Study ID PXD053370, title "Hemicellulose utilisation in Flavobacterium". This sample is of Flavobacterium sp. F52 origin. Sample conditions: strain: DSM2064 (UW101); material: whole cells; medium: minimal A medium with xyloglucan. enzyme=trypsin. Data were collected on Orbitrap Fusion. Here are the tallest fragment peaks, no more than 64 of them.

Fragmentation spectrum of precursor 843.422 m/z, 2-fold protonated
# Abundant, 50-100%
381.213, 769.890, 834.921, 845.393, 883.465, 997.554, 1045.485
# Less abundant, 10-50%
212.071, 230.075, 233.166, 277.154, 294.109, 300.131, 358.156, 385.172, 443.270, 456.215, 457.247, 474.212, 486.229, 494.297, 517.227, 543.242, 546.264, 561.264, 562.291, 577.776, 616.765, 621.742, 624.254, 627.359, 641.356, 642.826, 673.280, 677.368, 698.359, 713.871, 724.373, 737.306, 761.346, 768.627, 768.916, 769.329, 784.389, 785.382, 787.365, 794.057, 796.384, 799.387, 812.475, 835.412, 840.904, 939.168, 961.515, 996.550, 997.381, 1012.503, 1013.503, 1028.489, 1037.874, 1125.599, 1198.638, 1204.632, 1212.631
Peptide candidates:
1. SDLSASELNQFLFSK (65%)
2. SDISASELNQFLFSK (30%)
These differ only by I and L, which have the same mass.
Neutral mass: 1684.829 Da
Marked peaks for the leading candidate: 381.213 y(3), 385.172 b(4)-H2O, 456.215 b(5)-H2O, 474.212 b(5), 494.297 y(4), 543.242 b(6)-H2O, 641.356 y(5), 785.382 b(8)-H2O, 834.921 prec-NH3^2, 883.465 y(7), 996.550 y(8), 1045.485 b(10), 1125.599 y(9), 1212.631 y(10)